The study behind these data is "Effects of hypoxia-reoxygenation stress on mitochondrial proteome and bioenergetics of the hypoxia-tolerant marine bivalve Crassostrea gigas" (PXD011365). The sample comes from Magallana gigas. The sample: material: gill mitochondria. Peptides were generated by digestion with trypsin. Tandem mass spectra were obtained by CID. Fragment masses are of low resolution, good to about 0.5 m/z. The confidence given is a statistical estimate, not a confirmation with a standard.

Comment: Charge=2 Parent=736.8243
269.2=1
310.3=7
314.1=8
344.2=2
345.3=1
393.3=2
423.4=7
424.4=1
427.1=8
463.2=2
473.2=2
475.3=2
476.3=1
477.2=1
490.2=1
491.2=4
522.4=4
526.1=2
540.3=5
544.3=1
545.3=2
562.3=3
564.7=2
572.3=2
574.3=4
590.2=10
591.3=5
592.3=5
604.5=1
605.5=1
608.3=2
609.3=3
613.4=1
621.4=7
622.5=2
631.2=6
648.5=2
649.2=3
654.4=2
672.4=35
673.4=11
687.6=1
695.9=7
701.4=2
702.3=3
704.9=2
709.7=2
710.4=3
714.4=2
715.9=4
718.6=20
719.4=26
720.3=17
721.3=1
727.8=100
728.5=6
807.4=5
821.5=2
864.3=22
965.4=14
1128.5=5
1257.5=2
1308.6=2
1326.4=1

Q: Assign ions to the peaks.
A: [(540.3, "y4"), (807.4, "y7 +APV"), (864.3, "y8 +G"), (965.4, "y9 +T"), (1128.5, "y10 +Y"), (672.4, "y12++ +SE"), (609.3, "b5"), (621.4, "y5-H2O"), (491.2, "b4-NH3"), (592.3, "b5-NH3"), (649.2, "b6-NH3"), (1308.6, "b12-H2O"), (719.4, "b7-H2O or y6-NH3"), (727.8, "p-H2O++"), (622.5, "y5-H2O 13C")]

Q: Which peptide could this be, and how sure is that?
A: QSEYTGAPVM[Oxidation]MDK - strong, 90%; or QSEYTGAPVMM[Oxidation]DK - very weak, 10%
The site of the modification is ambiguous.

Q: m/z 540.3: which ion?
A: m/z 540.3 is labelled y4, which refers to the last 4 residues (MMDK), charge 1+.

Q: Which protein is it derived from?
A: Fibropellin-1 (A0A8W8JHD7), residues 3989 to 4001 (not unique: other genes encoding it, 1).

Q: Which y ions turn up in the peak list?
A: y4, y7, y8, y9, y10 and y12.